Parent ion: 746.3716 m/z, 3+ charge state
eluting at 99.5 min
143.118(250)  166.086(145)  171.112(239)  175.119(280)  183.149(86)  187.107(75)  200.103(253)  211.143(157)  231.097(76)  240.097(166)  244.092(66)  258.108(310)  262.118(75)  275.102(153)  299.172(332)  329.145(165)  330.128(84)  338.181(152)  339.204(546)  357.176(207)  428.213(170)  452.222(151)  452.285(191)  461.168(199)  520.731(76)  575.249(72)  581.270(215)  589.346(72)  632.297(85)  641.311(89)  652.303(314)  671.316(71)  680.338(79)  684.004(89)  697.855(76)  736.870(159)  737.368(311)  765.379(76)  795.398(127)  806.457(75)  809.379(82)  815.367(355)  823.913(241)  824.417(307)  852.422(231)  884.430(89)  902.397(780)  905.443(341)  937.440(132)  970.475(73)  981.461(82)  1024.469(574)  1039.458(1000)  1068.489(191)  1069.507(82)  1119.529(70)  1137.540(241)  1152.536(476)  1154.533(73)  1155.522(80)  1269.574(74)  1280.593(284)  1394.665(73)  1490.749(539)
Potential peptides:
- VAQEYGVPLQLHSGSGFYER, probability 0.99
Monoisotopic mass: 2236.0913 Da; Error: +0.8 ppm; Share of listed intensity explained: 65%; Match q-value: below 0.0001; Neutral mass: 2236.093 Da; Order not shown by the fragments: P8-L9, G14-S15, G16-E19
Interpreted peaks:
143.118(250) [a_2]  166.086(145) [unassigned]  171.112(239) [b_2]  175.119(280) [y_1]  183.149(86) [int(PL-28)]  187.107(75) [unassigned]  200.103(253) [int(AQ)]  211.143(157) [int(PL)]  231.097(76) [unassigned]  240.097(166) [int(QE-18)]  244.092(66) [unassigned]  258.108(310) [int(QE)]  262.118(75) [unassigned]  275.102(153) [unassigned]  299.172(332) [b_3]  329.145(165) [int(AQE)]  330.128(84) [unassigned]  338.181(152) [unassigned]  339.204(546) [int(PLQ)]  357.176(207) [unassigned]  428.213(170) [b_4]  452.222(151) [unassigned]  452.285(191) [int(PLQL)]  461.168(199) [unassigned]  520.731(76) [unassigned]  575.249(72) [unassigned]  581.270(215) [unassigned]  589.346(72) [int(PLQLH)]  632.297(85) [y_11-17(2+)]  641.311(89) [unassigned]  652.303(314) [unassigned]  671.316(71) [y_5]  680.338(79) [unassigned]  684.004(89) [unassigned]  697.855(76) [unassigned]  736.870(159) [y_13-18(2+)]  737.368(311) [y_13-17(2+)]  765.379(76) [unassigned]  795.398(127) [y_14(2+)]  806.457(75) [unassigned]  809.379(82) [unassigned]  815.367(355) [y_7]  823.913(241) [y_15(2+)]  824.417(307) [y_15(2+)+i]  852.422(231) [unassigned]  884.430(89) [unassigned]  902.397(780) [y_8]  905.443(341) [y_16(2+)]  937.440(132) [unassigned]  970.475(73) [unassigned]  981.461(82) [unassigned]  1024.469(574) [unassigned]  1039.458(1000) [y_9]  1068.489(191) [unassigned]  1069.507(82) [y_19(2+)]  1119.529(70) [unassigned]  1137.540(241) [unassigned]  1152.536(476) [y_10]  1154.533(73) [unassigned]  1155.522(80) [unassigned]  1269.574(74) [unassigned]  1280.593(284) [y_11]  1394.665(73) [unassigned]  1490.749(539) [y_13]
Further peaks fit a co-eluting peptide: IDQLSQELDNYR/2 at m/z 747.37, with y_2 338.181, b_3 357.176, y_3 452.222, y_5 680.338, y_6 809.379, y_7 937.440, y_8 1024.469

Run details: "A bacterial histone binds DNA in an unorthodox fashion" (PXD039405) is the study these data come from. Recorded for this sample: organism: Bdellovibrio bacteriovorus; material: cells; extract: whole cell extract; method: Q Exactive, HCD, 120 min gradient. Digested with trypsin. The technique used to fragment the peptides was HCD.